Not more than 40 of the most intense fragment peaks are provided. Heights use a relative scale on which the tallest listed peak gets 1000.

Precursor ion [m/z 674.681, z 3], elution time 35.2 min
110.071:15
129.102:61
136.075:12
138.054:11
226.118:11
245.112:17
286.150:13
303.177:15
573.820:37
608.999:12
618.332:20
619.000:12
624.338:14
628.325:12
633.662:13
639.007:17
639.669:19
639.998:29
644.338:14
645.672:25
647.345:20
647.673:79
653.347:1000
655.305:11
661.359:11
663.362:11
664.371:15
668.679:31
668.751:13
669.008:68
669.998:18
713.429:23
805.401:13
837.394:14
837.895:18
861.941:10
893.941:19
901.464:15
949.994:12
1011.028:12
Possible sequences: {"RGASQAGM[Oxidation]TGYGRPRQIIS": "good"}
Modified residues: oxidation on M8
Molecular formula: C83H140N30O27S
Calculated monoisotopic mass: 2021.0225 Da
Matched intensity: 71%
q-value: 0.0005
Taxon: Homo sapiens
Measured neutral mass: 2021.021 Da
Residues whose order the peaks leave open: R1-A6, G7-M8, G10-R13, P14-S19
Assigned peaks: p-CH4SO+++ at 653.347, p-NH3+++ at 669.008, y10++ at 573.820, p-H2O+++ at 668.679, y6 at 713.429, b17-NH3++ at 893.941, b16-NH3++ isotope at 837.895, y11++ at 624.338, b16-NH3++ at 837.394, b6++ at 286.150, imm Y at 136.075, b18-H2O++ at 949.994, b13++ at 655.305

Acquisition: The sample was sourced from Homo sapiens. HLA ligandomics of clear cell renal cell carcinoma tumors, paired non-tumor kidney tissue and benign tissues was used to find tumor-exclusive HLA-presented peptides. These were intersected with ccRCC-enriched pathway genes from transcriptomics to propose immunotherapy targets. Recorded for this sample: material: tumor tissue; clinical group: clear cell renal cell carcinoma; extract: HLA class II peptides (Tü39 and L243 immunoprecipitation). Digestion protocol: none (no protease). Run on LTQ Orbitrap, fragmented with HCD.